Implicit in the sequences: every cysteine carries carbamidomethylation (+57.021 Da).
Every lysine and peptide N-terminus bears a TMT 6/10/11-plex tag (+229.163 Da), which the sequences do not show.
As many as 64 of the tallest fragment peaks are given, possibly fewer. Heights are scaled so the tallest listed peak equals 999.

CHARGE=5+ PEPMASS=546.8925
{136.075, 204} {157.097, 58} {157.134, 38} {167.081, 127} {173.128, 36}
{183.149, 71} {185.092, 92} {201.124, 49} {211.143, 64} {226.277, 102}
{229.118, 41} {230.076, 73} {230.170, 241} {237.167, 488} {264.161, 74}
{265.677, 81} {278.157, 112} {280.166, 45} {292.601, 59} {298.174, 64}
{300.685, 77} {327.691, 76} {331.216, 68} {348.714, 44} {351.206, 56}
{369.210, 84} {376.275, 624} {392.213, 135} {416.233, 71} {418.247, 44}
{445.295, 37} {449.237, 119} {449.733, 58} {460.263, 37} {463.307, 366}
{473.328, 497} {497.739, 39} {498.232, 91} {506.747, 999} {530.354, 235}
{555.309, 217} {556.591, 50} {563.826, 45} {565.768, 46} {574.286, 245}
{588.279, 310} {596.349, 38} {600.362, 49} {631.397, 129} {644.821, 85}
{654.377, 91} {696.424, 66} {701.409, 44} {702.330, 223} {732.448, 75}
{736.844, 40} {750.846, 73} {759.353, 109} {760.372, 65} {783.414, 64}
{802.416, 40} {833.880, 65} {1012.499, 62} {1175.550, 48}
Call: TSHVENDYIDNPSLALTTGPK
Certainty: 0.99
PTMs: only the fixed ones
Elemental formula: C114[13C]8H194N28[15N]2O40
Calculated monoisotopic mass: 2729.4278 Da
Precursor error: -0.6 ppm
Intensity explained: 76%
Bond coverage: 16 of 20
From protein: Protein sprouty homolog 4 (SPRY4, Q9C004)
Protein positions: 45-65
Organism: Homo sapiens
Neutral mass: 2729.426 Da
Order not fixed by the main ion series: P12-L16
Assigned peaks: b7(2+) (506.747) | y1 (376.275) | y2 (473.328) | y2(2+) (237.167) | b8(2+) (588.279) | intact tag (230.170) | y3 (530.354) | b10(2+) (702.330) | b3 (555.309) | immonium Y (136.075) | b5(2+) (392.213) | y4 (631.397) | int PS-H2O (167.081) | b6(2+) (449.237) | b3(2+) (278.157) | b11(2+) (759.353) | int PS (185.092) | b7-NH3(2+) (498.232) | b4 (654.377) | b9(2+) (644.821) | int PSLA (369.210) | y3(2+) (265.677) | b4(2+) (327.691) | y5 (732.448) | int ND (230.076) | b11-NH3(2+) (750.846) | b1 (331.216) | b5 (783.414) | int PSL (298.174) | b7 (1012.499) | int PS-CO (157.097) | int SL (201.124) | b8 (1175.550) | int PSL-H2O (280.166) | b2 (418.247) | int VE (229.118) | b7-H2O(2+) (497.739) | int SL-CO (173.128)

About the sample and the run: The sample under study is from Homo sapiens. Recorded for this sample: strain: SaOS-2; material: osteosarcoma cells; tmt mix: MST4 overexpression and empty vector control, three replicates each. enzyme=trypsin. Instrument: Orbitrap Fusion, HCD.